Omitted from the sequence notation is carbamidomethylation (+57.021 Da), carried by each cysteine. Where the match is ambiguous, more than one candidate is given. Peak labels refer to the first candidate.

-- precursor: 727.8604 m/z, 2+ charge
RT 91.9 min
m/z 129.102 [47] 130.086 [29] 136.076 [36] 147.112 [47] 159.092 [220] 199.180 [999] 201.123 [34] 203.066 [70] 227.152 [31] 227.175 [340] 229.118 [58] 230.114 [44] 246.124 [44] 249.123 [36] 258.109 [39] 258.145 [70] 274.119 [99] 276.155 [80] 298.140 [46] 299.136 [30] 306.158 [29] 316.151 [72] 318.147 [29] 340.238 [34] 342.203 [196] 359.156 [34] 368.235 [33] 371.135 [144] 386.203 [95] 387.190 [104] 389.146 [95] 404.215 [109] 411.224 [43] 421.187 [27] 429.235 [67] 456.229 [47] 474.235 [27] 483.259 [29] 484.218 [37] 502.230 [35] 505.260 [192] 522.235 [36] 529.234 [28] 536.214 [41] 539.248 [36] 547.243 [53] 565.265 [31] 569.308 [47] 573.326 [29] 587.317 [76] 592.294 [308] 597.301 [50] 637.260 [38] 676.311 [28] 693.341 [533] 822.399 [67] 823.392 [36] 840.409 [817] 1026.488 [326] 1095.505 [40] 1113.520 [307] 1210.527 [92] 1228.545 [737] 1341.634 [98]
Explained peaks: 199.18 -> a2 | 840.41 -> y7 | 1228.55 -> y10 | 693.34 -> y6 | 227.18 -> b2 | 1026.49 -> y8 | 592.29 -> y5 | 1113.52 -> y9 | 159.09 -> imm(W) | 342.20 -> b3 | 505.26 -> y4 | 371.14 -> int DSW-H2O | 404.22 -> y3 | 387.19 -> y3-NH3 | 274.12 -> int SW | 1341.63 -> y11 | 389.15 -> int DSW | 386.20 -> y3-H2O | 1210.53 -> y10-H2O | 276.16 -> y2 | 316.15 -> int LDS | 258.15 -> y2-H2O | 203.07 -> int DS | 429.24 -> b4 | 822.40 -> y7-H2O | 229.12 -> int LD | 597.30 -> b5-H2O | 147.11 -> y1 | 129.10 -> y1-H2O | 298.14 -> int LDS-H2O | 230.11 -> int TQ | 246.12 -> int SW-CO | 411.22 -> b4-H2O | 536.21 -> int DSWF | 1095.51 -> y9-H2O | 258.11 -> int QE | 522.24 -> int SWFT | 249.12 -> int FT | 502.23 -> int LDSW | 359.16 -> int TQE | 201.12 -> int LD-CO | 130.09 -> y1-NH3 | 676.31 -> y6-NH3 | 421.19 -> int SWF
Candidates, best first:
1. LLDSWFTSTQEK 0.99
Mods: none | Calculated monoisotopic mass: 1453.7089 Da | Precursor error: -1.8 ppm | Share of listed intensity explained: 90% | Cleavages seen: 11 of 11 | Order not fixed by the main ion series: none

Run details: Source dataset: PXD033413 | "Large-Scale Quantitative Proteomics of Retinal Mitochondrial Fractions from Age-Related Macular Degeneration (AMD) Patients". Organism of origin: Homo sapiens. Experimental condition: material: retinal pigment epithelium, organelle-enriched fraction; clinical group: early AMD (Minnesota Grading System stage 2). The peptides come from proteins digested with trypsin. Spectra from Orbitrap Fusion Lumos.